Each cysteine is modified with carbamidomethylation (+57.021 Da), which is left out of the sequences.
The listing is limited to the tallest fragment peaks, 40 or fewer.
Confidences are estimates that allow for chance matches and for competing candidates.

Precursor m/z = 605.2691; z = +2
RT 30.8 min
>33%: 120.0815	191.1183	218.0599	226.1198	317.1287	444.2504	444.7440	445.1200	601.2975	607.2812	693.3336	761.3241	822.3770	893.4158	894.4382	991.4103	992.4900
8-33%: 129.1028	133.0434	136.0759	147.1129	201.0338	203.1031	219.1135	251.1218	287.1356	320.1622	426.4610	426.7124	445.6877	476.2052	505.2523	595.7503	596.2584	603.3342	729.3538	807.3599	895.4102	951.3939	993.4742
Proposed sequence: GCVAESTAVCR (99%)
Modifications: only the fixed ones; Molecular formula: C46H80N16O18S2; Precursor error: -3.4 ppm; Share of listed intensity explained: 34%; Bond coverage: 5 of 10; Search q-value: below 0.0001; Species: Homo sapiens; Specificity: one end was not made by the enzyme; Residues whose order the peaks leave open: G1-C2, S6-T7, A8-R11
Ions assigned: 133.0434: imm C(cam), 218.0599: b2, 317.1287: b3, 505.2523: y4, 596.2584: parent-H2O^2, 693.3336: y6, 822.3770: y7, 893.4158: y8, 992.4900: y9

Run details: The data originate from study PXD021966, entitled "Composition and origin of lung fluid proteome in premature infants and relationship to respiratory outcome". The sample originates from Homo sapiens. Global proteomics of tracheal aspirate and plasma from intubated extremely premature infants with lung injury, to find the composition and origin of lung fluid proteins and candidate biomarkers of later respiratory outcome. This deposit contains tracheal aspirate and plasma runs from different infants. Recorded for this sample: material: tracheal aspirate; clinical group: intubated premature infant with lung injury. The proteins had been digested by trypsin. Which instrument and fragmentation? Q Exactive and HCD.